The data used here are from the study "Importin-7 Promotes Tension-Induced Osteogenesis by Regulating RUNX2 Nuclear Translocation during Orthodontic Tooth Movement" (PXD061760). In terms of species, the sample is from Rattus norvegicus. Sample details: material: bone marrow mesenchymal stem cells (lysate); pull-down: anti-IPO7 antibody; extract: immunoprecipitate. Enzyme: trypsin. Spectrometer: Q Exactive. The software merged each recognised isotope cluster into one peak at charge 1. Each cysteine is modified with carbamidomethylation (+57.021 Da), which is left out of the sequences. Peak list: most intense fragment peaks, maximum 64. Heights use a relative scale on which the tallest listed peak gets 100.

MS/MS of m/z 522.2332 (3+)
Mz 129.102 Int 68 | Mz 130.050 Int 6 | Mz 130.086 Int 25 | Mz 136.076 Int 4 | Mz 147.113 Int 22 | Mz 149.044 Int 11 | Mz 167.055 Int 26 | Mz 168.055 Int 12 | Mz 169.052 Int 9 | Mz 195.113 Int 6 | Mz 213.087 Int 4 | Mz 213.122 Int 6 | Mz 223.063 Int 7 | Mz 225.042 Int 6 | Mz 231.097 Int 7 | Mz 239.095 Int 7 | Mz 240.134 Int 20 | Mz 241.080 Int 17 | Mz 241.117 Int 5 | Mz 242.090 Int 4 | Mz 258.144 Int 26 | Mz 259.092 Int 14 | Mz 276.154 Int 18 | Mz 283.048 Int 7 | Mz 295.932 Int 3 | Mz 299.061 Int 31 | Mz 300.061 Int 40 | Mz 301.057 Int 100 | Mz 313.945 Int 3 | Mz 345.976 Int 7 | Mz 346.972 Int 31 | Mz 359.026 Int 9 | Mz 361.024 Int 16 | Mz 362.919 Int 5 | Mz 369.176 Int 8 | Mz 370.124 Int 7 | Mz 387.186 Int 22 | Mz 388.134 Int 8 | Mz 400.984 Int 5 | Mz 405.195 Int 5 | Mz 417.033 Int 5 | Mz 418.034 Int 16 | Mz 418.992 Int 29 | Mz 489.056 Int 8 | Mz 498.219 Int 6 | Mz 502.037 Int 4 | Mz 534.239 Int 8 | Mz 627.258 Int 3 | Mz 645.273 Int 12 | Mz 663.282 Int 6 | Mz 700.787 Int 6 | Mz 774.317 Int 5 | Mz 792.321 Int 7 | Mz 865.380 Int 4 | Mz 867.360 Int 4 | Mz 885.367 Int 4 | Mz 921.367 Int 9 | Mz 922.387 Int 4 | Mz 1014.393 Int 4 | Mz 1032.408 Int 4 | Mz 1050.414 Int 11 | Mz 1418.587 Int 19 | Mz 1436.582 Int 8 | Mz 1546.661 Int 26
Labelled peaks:
- 129.102: y1-H2O
- 130.086: y1-NH3
- 147.113: y1
- 240.134: b2-H2O
- 241.117: b2-NH3
- 258.144: b2
- 276.154: y2
- 369.176: b3-H2O
- 370.124: internal-EEE-H2O
- 387.186: b3
- 388.134: internal-EEE
- 405.195: y3
- 534.239: y4
- 645.273: b10^2+
- 663.282: y5
- 700.787: b11-H2O^2+
- 774.317: y6-H2O
- 792.321: y6
- 921.367: y7
- 1032.408: y8-H2O
- 1050.414: y8
- 1418.587: b11
- 1436.582: y11
Proposed peptide: KEEKEEEEEEEK
ID confidence: 0.99
Modified residues: none; Calculated mass: 1563.6788 Da; Precursor mass error: -0.7 ppm; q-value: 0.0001; Taxon: Rattus norvegicus; Residues the ladder does not order: none